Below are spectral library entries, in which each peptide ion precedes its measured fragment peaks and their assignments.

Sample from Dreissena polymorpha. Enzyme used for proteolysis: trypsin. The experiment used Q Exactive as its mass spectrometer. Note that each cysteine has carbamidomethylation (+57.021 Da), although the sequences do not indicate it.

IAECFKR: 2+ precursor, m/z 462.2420
69.070 5
70.066 3
72.081 2
84.081 7 imm. K-NH3
86.097 100 imm. L/I
102.055 4 imm. E
120.081 1 imm. F
129.102 9
133.043 4 imm. C(cam)
136.075 3
157.133 25 a2
173.092 7 int(AE-CO)
175.119 19 y1
185.128 17 b2
201.087 4 int(AE)
213.975 5
276.169 3 int(FK)
286.185 2 y2-NH3
303.214 4 y2
305.659 7 y4++
359.029 8
361.119 3 int(AEC)
361.175 11 y5-H2O++
370.182 3 y5++
387.690 1
405.699 13 y6++
429.091 2
450.280 9 y3
574.269 2
610.313 21 y4
721.337 1 y5-H2O
722.324 1 y5-NH3
739.354 25 y5
810.391 29 y6
P(correct): 99%

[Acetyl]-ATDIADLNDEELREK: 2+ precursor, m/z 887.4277
129.102 14 y1-H2O
136.075 11
175.119 13
196.145 8
197.092 17 b2-H2O
197.128 13
199.071 11 int(TD-H2O)
201.123 17 int(DI-CO)
214.154 13
215.102 12 b2
217.082 43 int(TD)
224.140 11
225.124 7
229.119 8 int(DI)
232.140 18
240.097 12
242.151 10
258.109 7
284.124 8
300.154 10 int(DIA)
312.119 81 b3-H2O
330.129 81 b3
330.166 7 int(TDI)
345.225 19
353.181 18
370.208 10
415.222 25 a4
432.256 9 y3
443.214 51 b4
458.307 8
514.251 13 b5
516.230 10
545.341 39 y4
573.295 8 y9++
658.430 13
666.322 12 y11++
674.382 10 y5
722.864 11 y12++
803.427 29 y6
856.962 11
869.944 8
918.453 21 y7
1003.564 9
1015.466 11 y8-NH3
1029.546 8
1032.495 52 y8
1046.578 19
1104.623 13
1128.562 8 y9-NH3
1130.591 9
1145.581 49 y9
1147.620 26
1203.549 10
1233.655 9
1243.568 13 y10-NH3
1260.606 63 y10
1276.664 8
1314.630 15
1331.643 100 y11
1361.723 12
1387.706 8
1404.715 8
1444.731 13 y12
1559.754 9 y13
P(correct): 99%

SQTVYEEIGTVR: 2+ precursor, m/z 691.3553
102.055 9 imm. E
105.066 23
110.072 31
120.081 43
127.087 16
129.102 100
130.065 32
130.086 53
133.043 11
136.076 29 imm. Y
143.118 31
147.113 27
157.097 16
157.133 14
159.077 9
159.092 12
171.113 15
173.129 13
175.107 24
175.119 24 y1
181.061 16
185.092 23
185.128 10
185.165 16
198.087 10 b2-H2O
199.072 10 b2-NH3
201.123 14
203.102 29
204.134 13
212.979 13
213.160 9
216.098 48 b2
219.149 14
240.134 8
242.113 60
260.123 28
294.180 12
299.135 42 b3-H2O
317.146 16 b3
345.212 24
373.208 8
395.230 14
398.202 10 b4-H2O
432.258 12 y4
472.274 8
504.760 8
542.299 14
545.347 13 y5
614.291 11
674.388 18 y6
679.365 14
715.341 8
780.402 25
803.424 22 y7
808.475 18
829.978 24
867.429 8
909.445 30
932.457 13
966.490 78 y8
1008.512 43
1065.559 29 y9
1166.605 43 y10
1178.620 20
P(correct): 90%